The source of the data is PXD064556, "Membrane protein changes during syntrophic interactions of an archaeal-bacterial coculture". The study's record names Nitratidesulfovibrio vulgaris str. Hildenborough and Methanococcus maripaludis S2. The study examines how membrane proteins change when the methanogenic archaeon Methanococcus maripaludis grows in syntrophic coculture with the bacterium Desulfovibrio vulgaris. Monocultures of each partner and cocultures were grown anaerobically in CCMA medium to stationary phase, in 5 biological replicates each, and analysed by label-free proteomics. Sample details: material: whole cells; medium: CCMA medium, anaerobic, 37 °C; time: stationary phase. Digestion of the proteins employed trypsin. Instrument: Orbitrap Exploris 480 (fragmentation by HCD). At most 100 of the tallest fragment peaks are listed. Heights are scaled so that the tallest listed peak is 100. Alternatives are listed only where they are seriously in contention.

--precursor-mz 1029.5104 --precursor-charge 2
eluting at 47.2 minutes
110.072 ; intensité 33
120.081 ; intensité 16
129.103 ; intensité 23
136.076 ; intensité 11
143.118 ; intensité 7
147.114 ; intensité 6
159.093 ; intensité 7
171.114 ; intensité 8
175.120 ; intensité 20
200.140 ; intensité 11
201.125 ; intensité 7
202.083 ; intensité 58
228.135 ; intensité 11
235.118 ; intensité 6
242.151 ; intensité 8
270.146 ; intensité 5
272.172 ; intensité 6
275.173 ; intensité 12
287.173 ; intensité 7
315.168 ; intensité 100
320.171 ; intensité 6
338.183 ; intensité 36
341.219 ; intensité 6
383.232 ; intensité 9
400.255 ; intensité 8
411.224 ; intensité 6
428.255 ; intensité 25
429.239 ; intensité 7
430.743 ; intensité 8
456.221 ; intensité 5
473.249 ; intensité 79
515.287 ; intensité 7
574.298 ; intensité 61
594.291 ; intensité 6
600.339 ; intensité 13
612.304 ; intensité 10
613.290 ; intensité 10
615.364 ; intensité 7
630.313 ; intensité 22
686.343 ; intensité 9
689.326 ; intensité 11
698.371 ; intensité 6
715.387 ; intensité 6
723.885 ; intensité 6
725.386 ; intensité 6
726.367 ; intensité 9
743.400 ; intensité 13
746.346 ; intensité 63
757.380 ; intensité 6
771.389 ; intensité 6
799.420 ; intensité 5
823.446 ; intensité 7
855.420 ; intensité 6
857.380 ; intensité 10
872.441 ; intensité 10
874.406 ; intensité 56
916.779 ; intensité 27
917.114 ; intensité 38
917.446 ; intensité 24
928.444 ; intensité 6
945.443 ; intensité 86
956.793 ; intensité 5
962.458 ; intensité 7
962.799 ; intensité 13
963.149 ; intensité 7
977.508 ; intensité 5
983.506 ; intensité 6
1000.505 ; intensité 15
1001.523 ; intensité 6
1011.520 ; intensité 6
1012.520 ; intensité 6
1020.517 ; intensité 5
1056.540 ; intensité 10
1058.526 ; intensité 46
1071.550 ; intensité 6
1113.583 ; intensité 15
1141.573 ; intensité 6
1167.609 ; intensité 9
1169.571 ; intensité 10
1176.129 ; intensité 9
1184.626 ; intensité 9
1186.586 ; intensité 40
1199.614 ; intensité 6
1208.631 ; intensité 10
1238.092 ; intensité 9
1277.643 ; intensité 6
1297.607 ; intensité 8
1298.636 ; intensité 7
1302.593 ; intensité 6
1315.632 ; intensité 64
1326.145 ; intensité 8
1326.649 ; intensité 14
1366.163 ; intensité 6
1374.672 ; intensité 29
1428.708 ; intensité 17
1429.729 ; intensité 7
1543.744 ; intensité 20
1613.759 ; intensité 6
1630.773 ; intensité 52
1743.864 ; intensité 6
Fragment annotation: {"175.120": "y1 +R", "473.249": "y4 +PSN", "574.298": "y5 +T", "689.326": "y6 +D", "746.346": "y7 +G", "874.406": "y8 +Q", "945.443": "y9 +A", "1058.526": "y10 +L", "1186.586": "y11 +Q", "1315.632": "y12 +E", "1428.708": "y13 +I", "1543.744": "y14 +D", "1630.773": "y15 +S", "1743.864": "y16 +I", "202.083": "b2 +SN", "315.168": "b3 +L", "428.255": "b4 +I", "515.287": "b5 +S", "630.313": "b6 +D", "743.400": "b7 +I", "872.441": "b8 +E", "1000.505": "b9 +Q", "1113.583": "b10 +L", "1184.626": "b11 +A", "456.221": "y4-NH3", "857.380": "y8-NH3", "1169.571": "y11-NH3", "1613.759": "y15-NH3", "411.224": "b4-NH3", "612.304": "b6-H2O", "613.290": "b6-NH3", "725.386": "b7-H2O", "726.367": "b7-NH3", "855.420": "b8-NH3", "287.173": "a3", "400.255": "a4", "1020.517": "parent-H2O^2", "200.140": "internal NL-CO", "201.125": "internal IS", "228.135": "internal NL", "242.151": "internal QL", "341.219": "internal NLI", "429.239": "internal LISD"}
Peptide matches:
* SNLISDIEQLAQGDTPSNR - high
PTMs: none; Calculated monoisotopic mass: 2057.0025 Da; Precursor mass error: +1.8 ppm; Order taken from the database: S1-N2, P16-N18